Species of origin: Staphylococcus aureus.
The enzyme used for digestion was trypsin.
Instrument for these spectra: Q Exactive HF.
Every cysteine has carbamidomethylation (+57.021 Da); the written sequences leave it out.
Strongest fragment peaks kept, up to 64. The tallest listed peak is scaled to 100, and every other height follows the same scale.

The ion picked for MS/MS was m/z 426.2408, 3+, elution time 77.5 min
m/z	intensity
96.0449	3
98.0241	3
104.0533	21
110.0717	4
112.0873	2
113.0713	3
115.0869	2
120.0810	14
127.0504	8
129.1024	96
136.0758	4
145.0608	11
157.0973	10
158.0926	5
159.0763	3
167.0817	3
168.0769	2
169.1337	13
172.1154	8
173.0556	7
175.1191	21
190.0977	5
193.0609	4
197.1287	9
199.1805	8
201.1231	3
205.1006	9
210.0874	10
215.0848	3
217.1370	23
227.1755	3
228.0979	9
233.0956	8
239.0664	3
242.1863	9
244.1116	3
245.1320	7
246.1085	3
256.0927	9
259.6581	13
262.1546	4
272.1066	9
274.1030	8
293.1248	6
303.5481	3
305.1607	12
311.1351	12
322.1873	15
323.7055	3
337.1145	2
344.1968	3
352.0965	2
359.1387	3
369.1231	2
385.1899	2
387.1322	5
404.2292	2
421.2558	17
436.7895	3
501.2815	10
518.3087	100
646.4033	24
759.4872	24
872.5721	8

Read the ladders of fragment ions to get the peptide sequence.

The neutral mass calculated from the precursor m/z 426.2408 and charge 3+ is 1275.701 Da.

y series, C-terminal end first, starting from the mass of water plus a proton (19.018):
y1 175.1191: +156.1013 = R
y2 322.1873: +147.0682 = F
y3 421.2558: +99.0685 = V
y4 518.3087: +97.0529 = P
y5 646.4033: +128.0946 = K
y6 759.4872: +113.0839 = L/I
y7 872.5721: +113.0849 = L/I
What remains between the final y ion and the whole peptide (MH+)? 404.14 = a gap of unknown composition

The b series goes from the N-terminus, and its starting value is a proton (1.007):
b2 173.0556: +172.0483 = a gap (could be D + G, in either order)
b3 274.1030: +101.0474 = T

b 274.1030 plus y 872.5721 differs from the neutral mass plus two protons by 131.04 = M

Combined: [172.0483]TMLLKPVFR. These steps give only the mass of each gap. L = Leu or Ile.

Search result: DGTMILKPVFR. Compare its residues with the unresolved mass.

172.0483 = DG (calculated 172.048)
Its calculated mass is 1275.701 Da, and the precursor gives 1275.701.

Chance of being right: 0.99
Explained peaks: 518.31 y4 | 759.49 y6 | 646.40 y5 | 217.14 int MI-28 | 104.05 imm M | 175.12 y1 | 421.26 y3 | 322.19 y2 | 120.08 imm F | 259.66 y4^2+ | 169.13 int PV-28 | 305.16 y2-17 | 145.06 a2 | 501.28 y4-17 | 197.13 int PV | 242.19 int LK | 256.09 b3-18 | 205.10 int TM-28 | 233.10 int TM | 872.57 y7 | 274.10 b3 | 199.18 int IL-28 | 245.13 int MI | 173.06 b2 | 158.09 y1-17 | 387.13 b4-18 | 323.71 y5^2+ | 246.11 a3 | 344.20 int PVF | 215.08 int TM-18 | 227.18 int IL | 436.79 y7^2+ | 159.08 int GT | 404.23 y3-17 | 112.09 imm R-17